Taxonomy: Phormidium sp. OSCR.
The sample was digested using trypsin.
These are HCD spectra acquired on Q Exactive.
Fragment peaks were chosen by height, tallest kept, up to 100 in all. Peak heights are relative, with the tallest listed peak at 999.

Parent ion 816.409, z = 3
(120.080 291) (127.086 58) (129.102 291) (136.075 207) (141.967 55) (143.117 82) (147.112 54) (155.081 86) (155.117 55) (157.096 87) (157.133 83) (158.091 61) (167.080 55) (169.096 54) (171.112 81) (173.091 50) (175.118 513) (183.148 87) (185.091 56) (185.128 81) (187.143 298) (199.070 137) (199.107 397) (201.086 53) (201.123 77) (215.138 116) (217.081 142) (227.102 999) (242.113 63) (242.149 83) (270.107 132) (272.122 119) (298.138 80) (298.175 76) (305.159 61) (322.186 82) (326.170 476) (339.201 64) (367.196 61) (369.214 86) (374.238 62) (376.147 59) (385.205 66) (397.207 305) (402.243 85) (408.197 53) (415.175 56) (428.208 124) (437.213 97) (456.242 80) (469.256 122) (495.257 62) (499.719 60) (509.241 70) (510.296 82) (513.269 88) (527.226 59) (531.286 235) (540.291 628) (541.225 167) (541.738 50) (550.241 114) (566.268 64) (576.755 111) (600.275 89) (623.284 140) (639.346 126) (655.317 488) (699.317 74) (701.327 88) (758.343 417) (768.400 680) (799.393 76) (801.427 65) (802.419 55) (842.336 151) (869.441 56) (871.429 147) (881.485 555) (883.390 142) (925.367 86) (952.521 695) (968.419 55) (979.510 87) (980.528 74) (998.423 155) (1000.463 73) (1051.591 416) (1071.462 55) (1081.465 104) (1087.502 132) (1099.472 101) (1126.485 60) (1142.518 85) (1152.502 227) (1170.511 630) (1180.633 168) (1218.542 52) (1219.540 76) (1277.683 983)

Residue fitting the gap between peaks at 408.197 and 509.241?
The residue mass of threonine (T) is 101.048, which matches the gap of 101.044.

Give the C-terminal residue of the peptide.
R = arginine.

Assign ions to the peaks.
120.080 is imm. F; 127.086 is int(GP-CO); 129.102 is a(2); 136.075 is imm. Y; 143.117 is int(VA-CO); 155.081 is int(GP); 157.096 is b(2); 157.133 is int(AI-CO); 158.091 is y(1)-NH3; 169.096 is int(AP); 171.112 is int(VA); 173.091 is int(TA); 175.118 is y(1); 185.128 is int(AI); 199.070 is int(DT-H2O); 199.107 is int(PE-CO); 217.081 is int(DT); 227.102 is int(PE); 298.138 is int(APE); 305.159 is y(2)-NH3; 322.186 is y(2); 326.170 is int(PEV); 376.147 is int(PYD); 397.207 is int(APEV); 408.197 is b(5); 469.256 is y(3); 499.719 is b(11)++; 509.241 is b(6); 540.291 is y(4); 550.241 is b(12)++; 566.268 is b(7); 576.755 is b(13)-H2O++; 623.284 is b(8); 639.346 is y(11)++; 655.317 is y(5); 768.400 is y(6); 881.485 is y(7); 952.521 is y(8); 998.423 is b(11); 1051.591 is y(9); 1081.465 is b(12)-H2O; 1099.472 is b(12); 1142.518 is a(13); 1152.502 is b(13)-H2O; 1170.511 is b(13); 1180.633 is y(10); 1277.683 is y(11)

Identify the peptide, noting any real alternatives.
GVGGHTGGPYDTAPEVAILDAFFR [0.90]

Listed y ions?
y1, y2, y3, y4, y5, y6, y7, y8, y9, y10 and y11.

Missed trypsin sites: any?
None present.

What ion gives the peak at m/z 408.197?
That's b(5) at m/z 408.197, in other words the first 5 residues (GVGGH), charge 1+.

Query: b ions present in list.
b2, b5, b6, b7, b8, b11, b12 and b13.